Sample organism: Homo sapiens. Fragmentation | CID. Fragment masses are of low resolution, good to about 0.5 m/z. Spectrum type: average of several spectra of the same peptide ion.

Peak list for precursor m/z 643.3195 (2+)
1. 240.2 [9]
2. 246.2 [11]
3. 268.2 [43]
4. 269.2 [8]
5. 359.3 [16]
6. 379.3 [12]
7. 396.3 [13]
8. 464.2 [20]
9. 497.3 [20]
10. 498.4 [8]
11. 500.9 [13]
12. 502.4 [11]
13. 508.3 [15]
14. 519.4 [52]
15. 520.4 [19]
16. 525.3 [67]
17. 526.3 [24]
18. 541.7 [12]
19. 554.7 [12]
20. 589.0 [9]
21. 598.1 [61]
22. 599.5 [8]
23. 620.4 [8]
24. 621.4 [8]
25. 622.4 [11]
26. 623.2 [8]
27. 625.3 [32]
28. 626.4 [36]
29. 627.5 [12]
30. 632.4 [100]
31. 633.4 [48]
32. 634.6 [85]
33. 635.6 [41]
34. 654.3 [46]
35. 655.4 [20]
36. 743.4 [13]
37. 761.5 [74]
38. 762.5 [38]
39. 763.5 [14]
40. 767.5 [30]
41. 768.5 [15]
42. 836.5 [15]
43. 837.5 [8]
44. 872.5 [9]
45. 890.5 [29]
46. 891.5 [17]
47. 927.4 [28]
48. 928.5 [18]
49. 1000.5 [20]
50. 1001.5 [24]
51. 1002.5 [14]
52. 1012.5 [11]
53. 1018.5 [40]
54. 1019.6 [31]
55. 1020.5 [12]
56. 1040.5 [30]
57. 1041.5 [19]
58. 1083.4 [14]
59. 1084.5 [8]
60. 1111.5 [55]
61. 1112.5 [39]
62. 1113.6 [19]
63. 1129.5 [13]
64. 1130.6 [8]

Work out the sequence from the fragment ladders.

Precursor m/z 643.3195, charge 2+, neutral mass 1284.624 Da.

y ladder, starting at 19.018 for water plus a proton, read from the C-terminus:
y2 246.2: +227.2 = tentatively A + R, or K/Q + V, or L/I + N, order unknown
y3 359.3: +113.1 = L/I
y? 519.4: +160.1 = tentatively C + G, order unknown
y? 632.4: +113.0 = L/I
y? 761.5: +129.1 = E
y? 890.5: +129.0 = E
y? 1018.5: +128.0 = K/Q
Beyond the last y ion, up to the whole peptide (MH+): 267.1 = a gap (residues unknown)

Here is the b series, read from the N-terminus and starting from a proton (1.007):
b? 268.2: +267.2 = a gap (residues unknown)
b? 396.3: +128.1 = K/Q
b? 525.3: +129.0 = E
b? 654.3: +129.0 = E
b? 767.5: +113.2 = L/I
b? 927.4: +159.9 = tentatively C + G, order unknown
b? 1040.5: +113.1 = L/I
b? 1111.5: +71.0 = A
Mass difference, last b ion to MH+ minus H2O: 156.1 = R

Partial sequence: <gap 267.2>(K/Q)EEL<gap 159.9>LAR. Read L as L or I.

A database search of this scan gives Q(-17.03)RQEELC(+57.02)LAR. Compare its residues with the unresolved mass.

267.2: Q(-17.03)R, 267.133 by calculation
159.9: C(+57.02), 160.031 by calculation
Whole peptide: calculated 1284.624 Da, measured 1284.624.

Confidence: 0.99
What each peak is: 240.2 = a2 | 246.2 = y2 | 268.2 = b2 | 359.3 = y3 | 379.3 = b3-NH3 | 396.3 = b3 | 497.3 = a4 | 508.3 = b4-NH3 | 519.4 = y4 | 520.4 = y4 isotope | 525.3 = b4 | 526.3 = b4 isotope | 632.4 = y5 | 633.4 = y5 isotope | 634.6 = precursor-H2O++ | 654.3 = b5 | 655.4 = b5 isotope | 743.4 = y6-H2O | 761.5 = y6 | 762.5 = y6 isotope | 767.5 = b6 | 768.5 = b6 isotope | 872.5 = y7-H2O | 890.5 = y7 | 891.5 = y7 isotope | 927.4 = b7 | 928.5 = b7 isotope | 1000.5 = y8-H2O | 1001.5 = y8-NH3 | 1002.5 = y8-NH3 isotope | 1012.5 = a8 | 1018.5 = y8 | 1019.6 = y8 isotope | 1040.5 = b8 | 1041.5 = b8 isotope | 1111.5 = b9 | 1112.5 = b9 isotope